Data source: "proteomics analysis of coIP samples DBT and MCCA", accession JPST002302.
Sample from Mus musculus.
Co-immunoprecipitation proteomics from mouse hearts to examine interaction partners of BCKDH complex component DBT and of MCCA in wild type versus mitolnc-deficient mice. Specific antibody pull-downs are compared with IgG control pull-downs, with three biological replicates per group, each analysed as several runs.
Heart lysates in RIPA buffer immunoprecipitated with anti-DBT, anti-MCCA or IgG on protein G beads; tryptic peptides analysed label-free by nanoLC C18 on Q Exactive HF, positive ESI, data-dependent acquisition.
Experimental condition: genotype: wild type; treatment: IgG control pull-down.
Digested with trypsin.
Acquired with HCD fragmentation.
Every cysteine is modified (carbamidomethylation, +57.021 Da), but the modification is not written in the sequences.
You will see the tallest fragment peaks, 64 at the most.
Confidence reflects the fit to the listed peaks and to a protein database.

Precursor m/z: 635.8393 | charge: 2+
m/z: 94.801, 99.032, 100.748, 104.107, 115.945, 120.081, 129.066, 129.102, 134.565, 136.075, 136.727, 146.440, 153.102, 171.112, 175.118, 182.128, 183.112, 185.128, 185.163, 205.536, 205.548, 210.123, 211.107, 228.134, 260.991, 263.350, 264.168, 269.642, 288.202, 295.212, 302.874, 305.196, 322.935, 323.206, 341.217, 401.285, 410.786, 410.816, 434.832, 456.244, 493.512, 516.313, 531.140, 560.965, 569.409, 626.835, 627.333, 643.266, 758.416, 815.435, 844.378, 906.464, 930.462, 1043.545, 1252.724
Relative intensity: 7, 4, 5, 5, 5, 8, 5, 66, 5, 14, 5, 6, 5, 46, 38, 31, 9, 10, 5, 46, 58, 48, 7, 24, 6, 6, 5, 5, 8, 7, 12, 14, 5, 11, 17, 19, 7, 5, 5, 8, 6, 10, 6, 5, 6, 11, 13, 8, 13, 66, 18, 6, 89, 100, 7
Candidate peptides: {"[Acetyl]-GKLDGNQDLIR": "very likely, 90%", "GK[Acetyl]LDGNQDLIR": "long shot, 10%"}
The site of the modification is ambiguous.
PTMs: acetylation on the N-terminus
Theoretical neutral mass: 1269.6677 Da
Precursor mass error: -2.9 ppm
Residues whose order the peaks leave open: G1-K2, N6-Q7
Peaks accounted for (best match): 175.118 [y1]; 210.123 [b2-H2O]; 211.107 [b2-NH3]; 228.134 [b2]; 288.202 [y2]; 323.206 [b3-H2O]; 341.217 [b3]; 401.285 [y3]; 456.244 [b4]; 516.313 [y4]; 626.835 [precursor-H2O 2+]; 627.333 [precursor-H2O 2+ isotope]; 758.416 [y6]; 815.435 [y7]; 930.462 [y8]; 1043.545 [y9]